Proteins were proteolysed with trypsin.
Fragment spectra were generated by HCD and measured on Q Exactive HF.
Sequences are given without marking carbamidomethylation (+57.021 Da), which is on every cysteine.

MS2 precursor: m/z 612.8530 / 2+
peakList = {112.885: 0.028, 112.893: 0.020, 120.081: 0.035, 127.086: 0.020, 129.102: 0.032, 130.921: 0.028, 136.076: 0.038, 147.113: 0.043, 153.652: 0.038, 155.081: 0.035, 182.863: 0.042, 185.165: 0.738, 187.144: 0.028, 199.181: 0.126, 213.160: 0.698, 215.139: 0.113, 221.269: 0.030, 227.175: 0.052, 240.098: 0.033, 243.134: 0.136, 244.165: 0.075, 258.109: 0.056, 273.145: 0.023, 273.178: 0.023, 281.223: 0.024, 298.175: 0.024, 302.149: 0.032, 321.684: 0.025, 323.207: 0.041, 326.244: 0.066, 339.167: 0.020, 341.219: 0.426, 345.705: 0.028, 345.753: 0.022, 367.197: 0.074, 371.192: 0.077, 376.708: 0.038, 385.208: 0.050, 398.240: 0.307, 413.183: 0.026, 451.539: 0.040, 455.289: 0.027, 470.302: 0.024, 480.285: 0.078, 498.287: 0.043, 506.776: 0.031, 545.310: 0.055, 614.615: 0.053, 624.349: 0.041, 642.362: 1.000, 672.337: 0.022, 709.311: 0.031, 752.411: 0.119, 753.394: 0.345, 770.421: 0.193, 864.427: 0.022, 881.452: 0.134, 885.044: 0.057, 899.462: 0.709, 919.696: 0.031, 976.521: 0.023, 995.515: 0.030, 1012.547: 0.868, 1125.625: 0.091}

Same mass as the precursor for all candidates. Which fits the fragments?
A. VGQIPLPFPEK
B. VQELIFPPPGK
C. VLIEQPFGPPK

C
Matched b and y ions: 3 for A, 5 for B and 15 for C.

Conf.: very strong
Fragment ions: y1 (147.113), y2 (244.165), y3 (341.219), y4 (398.240), y5 (545.310), y6 (642.362), y6(2+) (321.684), y7 (770.421), y8 (899.462), y9 (1012.547), y9(2+) (506.776), y10 (1125.625), b2 (213.160), b3 (326.244), b4 (455.289), y1-H2O (129.102), y3-H2O (323.207), y7-NH3 (753.394), y8-H2O (881.452), y9-NH3 (995.515), a2 (185.165), internal GP-CO (127.086), internal GP (155.081), internal LI-CO (199.181), internal IE-CO (215.139), internal LI (227.175), internal EQ-H2O (240.098), internal IE (243.134), internal EQ (258.109), internal PFG (302.149), internal IEQ (371.192), imm F (120.081)